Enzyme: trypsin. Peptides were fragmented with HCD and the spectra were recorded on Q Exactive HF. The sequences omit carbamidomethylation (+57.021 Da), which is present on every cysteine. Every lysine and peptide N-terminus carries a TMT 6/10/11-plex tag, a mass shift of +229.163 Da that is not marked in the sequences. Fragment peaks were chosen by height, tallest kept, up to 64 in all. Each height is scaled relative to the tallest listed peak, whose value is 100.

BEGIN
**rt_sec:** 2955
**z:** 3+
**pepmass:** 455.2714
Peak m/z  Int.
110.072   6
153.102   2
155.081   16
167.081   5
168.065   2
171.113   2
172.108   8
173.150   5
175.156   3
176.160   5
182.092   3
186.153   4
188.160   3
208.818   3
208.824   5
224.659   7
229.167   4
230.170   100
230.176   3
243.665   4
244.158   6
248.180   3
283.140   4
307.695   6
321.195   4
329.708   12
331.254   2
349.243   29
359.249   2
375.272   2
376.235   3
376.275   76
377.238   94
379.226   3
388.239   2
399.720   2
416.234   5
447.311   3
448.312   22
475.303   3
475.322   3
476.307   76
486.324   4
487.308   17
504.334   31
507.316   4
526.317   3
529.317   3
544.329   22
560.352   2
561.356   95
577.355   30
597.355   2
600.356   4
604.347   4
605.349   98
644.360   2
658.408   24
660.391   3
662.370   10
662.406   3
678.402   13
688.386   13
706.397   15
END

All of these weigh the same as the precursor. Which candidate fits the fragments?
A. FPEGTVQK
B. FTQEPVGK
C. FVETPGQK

C, which is FVETPGQK. Matched b and y ions by option: 3 for A, 2 for B and 9 for C.

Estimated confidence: 99%
Identified fragments:
intact tag 230.17
b3 605.35
y3 561.36
b1 377.24
y1 376.28
b2 476.31
y2 504.33
a3 577.36
a1 349.24
y4 658.41
y3-NH3 544.33
a2 448.31
y2-NH3 487.31
PG internal 155.08
b4 706.40
b4-H2O 688.39
a4 678.40
y4 2+ 329.71
y2-NH3 2+ 244.16
PGQ internal 283.14
y2-H2O 486.32
y4-NH3 2+ 321.20
y1-NH3 359.25